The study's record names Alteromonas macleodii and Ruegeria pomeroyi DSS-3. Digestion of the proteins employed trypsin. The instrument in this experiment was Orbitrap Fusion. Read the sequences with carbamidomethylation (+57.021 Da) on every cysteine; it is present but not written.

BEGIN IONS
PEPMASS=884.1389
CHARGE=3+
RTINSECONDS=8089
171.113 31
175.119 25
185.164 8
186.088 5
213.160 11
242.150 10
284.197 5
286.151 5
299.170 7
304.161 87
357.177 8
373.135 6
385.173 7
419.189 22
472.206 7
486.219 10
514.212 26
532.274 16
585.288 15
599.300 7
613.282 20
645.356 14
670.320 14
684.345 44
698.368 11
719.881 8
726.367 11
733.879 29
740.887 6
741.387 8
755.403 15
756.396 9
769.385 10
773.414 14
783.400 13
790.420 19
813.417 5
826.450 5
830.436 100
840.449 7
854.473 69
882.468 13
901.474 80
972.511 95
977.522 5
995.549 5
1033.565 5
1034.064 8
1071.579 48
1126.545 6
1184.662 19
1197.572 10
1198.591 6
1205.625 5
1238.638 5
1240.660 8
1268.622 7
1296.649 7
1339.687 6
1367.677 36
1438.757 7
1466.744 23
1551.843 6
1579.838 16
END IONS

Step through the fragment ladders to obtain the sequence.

Charge 3+ and m/z 884.1389 put the neutral mass of the precursor at 2649.395 Da.

y series, C-terminal end first, starting from the mass of water plus a proton (19.018):
y1 175.119: +156.101 = R
y2 304.161: +129.042 = E
y3 419.189: +115.028 = D
y4 532.274: +113.085 = L/I
y5 645.356: +113.082 = L/I
y6 773.414: +128.058 = Q
y7 830.436: +57.022 = G
y8 901.474: +71.038 = A
y9 972.511: +71.037 = A
y10 1071.579: +99.068 = V
y11 1184.662: +113.083 = L/I
Difference between MH+ and the last y ion: 1465.74 = a gap that this step does not resolve

The b series is read from the N-terminus and starts from a proton (1.007):
b2 171.113: +170.106 = a gap (could be A + V, or G + L/I, in either order)
b3 242.150: +71.037 = A
b4 357.177: +115.027 = D
b5 472.206: +115.029 = D
b6 585.288: +113.082 = L/I
b7 698.368: +113.080 = L/I
b8 854.473: +156.105 = R
b(n) 1238.638: +384.165 = a gap that this step does not resolve
b(n) 1367.677: +129.039 = E
b(n) 1466.744: +99.067 = V
b(n) 1579.838: +113.094 = L/I

These steps get as far as [170.106]ADDLLR[384.165]EVLVAAGQLLDER, leaving the gaps open. L is written for L/I.

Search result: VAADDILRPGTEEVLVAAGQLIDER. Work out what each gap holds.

Gap 170.106 -> VA (170.106)
Gap 384.165 -> PGTE (384.164)
The whole peptide comes to 2649.397 Da, against 2649.395 measured.

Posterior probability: 0.99
Ions assigned:
ion	m/z
y1	175.119
y2	304.161
y3	419.189
y4	532.274
y5	645.356
y6	773.414
y7	830.436
y8	901.474
y9	972.511
y10	1071.579
y11	1184.662
y19(2+)	1033.565
y23(2+)	1240.660
b2	171.113
b3	242.150
b4	357.177
b5	472.206
b6	585.288
b7	698.368
b8	854.473
b12	1238.638
b13	1367.677
b13(2+)	684.345
b14	1466.744
b14(2+)	733.879
b15	1579.838
b15(2+)	790.420
y2-H2O	286.151
y6-H2O	755.403
y7-NH3	813.417
a13	1339.687
a14	1438.757
a15	1551.843
int VL-CO	185.164
int GQ	186.088
int VL	213.160
int LVA	284.197
int GQL	299.170
int AADD	373.135
int PGTE	385.173
int PGTEE	514.212
int PGTEEV	613.282
y19(2+) 13C	1034.064